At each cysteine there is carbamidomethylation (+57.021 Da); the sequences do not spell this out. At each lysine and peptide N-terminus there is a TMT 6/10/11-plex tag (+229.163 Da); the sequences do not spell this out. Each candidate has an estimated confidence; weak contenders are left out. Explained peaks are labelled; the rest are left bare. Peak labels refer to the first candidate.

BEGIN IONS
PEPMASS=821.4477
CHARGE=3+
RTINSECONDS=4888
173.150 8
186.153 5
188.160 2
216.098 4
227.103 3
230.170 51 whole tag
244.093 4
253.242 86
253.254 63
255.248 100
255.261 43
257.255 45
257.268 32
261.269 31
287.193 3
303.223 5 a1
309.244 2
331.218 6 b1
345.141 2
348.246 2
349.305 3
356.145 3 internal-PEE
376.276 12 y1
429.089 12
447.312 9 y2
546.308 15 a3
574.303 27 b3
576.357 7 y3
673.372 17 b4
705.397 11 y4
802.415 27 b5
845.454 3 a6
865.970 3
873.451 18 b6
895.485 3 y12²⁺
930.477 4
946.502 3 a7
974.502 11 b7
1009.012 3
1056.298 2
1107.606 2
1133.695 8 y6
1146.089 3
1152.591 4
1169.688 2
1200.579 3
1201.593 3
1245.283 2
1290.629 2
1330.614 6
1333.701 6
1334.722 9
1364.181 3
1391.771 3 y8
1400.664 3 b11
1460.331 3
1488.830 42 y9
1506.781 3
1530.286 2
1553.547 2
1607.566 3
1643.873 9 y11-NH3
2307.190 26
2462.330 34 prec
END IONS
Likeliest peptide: TNEVEATPEEAKEEAK (0.99)
Chemical formula: C97[13C]12H179N22[15N]3O38
Calculated mass: 2461.3156 Da
Precursor error: +2.3 ppm
Intensity explained: 37%
From protein: High mobility group nucleosomal binding domain 7 (A0A3Q2GDD8)
Order not fixed by the main ion series: N2-E3

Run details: Sample source (organism): Cyprinodon variegatus. Liver proteins extracted in urea/thiourea/CHAPS by sonication, acetone precipitated, trypsin digested, TMT10-plex labelled, pooled, high-pH reversed-phase fractionated into 8 fractions; nanoLC (EASY-nLC) ESI-MS/MS on LTQ Orbitrap Elite. Sample details: run type: fraction series; material: liver; sex: male; TMT mix: 5 ethinyl estradiol 100 ng/L pools and 5 solvent control (DMSO) pools; time: 7 days exposure. The protein sample was treated with trypsin for digestion. Data acquired on LTQ Orbitrap Elite.